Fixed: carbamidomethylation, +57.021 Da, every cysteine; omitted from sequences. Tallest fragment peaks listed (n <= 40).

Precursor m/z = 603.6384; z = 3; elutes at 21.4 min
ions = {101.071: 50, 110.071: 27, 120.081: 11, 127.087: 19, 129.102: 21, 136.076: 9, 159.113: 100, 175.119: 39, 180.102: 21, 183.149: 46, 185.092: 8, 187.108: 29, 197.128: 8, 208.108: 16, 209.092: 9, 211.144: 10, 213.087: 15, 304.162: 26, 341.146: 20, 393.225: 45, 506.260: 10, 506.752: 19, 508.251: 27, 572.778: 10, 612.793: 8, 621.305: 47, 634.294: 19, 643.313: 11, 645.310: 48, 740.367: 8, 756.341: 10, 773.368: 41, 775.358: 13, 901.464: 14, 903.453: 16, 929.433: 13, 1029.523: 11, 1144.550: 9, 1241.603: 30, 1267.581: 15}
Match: none found
Neutral mass: 1807.893 Da

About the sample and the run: The sample analysed here came from Scylla paramamosain. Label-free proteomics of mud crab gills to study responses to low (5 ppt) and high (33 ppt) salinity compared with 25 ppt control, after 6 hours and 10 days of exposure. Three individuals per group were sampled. Proteolysis was carried out with trypsin. Peptides were fragmented with HCD and the spectra were recorded on Orbitrap Fusion Lumos.